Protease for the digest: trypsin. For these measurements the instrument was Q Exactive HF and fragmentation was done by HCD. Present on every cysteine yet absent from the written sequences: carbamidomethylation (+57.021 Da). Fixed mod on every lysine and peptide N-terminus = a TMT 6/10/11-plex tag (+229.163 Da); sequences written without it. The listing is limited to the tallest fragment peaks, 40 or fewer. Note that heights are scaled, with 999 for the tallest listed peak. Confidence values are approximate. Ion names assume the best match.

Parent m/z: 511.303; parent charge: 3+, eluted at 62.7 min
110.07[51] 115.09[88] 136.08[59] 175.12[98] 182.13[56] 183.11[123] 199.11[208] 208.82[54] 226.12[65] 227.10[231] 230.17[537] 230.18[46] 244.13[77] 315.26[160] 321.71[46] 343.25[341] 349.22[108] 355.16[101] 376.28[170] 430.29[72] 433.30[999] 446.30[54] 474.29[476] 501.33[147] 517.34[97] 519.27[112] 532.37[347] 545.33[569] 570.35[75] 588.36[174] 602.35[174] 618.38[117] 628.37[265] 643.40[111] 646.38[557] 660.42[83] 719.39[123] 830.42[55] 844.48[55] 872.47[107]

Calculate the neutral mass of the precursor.
First m/z − 1.00728, then × 3: 1530.887 Da.

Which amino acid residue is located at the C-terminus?
Lysine, symbol K.

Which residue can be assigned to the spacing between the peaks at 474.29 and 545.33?
The peaks are 71.04 apart, matching alanine (A) with residue mass 71.04.

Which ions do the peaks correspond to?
{"199.11": "internal TP", "227.10": "internal PE", "230.17": "intact tag", "315.26": "a1", "343.25": "b1", "355.16": "internal PEQ", "376.28": "y1", "433.30": "y2", "446.30": "a2", "474.29": "b2", "517.34": "a3", "532.37": "y3", "545.33": "b3", "618.38": "a4", "628.37": "b4-H2O", "643.40": "y4-NH3", "646.38": "b4", "660.42": "y4", "844.48": "a6", "872.47": "b6"}

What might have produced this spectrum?
IMATPEQVGK [99%]
Looks chimeric with: VTASPQSLCALR, charge 3, m/z 511.29; its peaks: y1 175.12, b2 430.29, b3 501.33, y4 519.27, b4 588.36, y6 719.39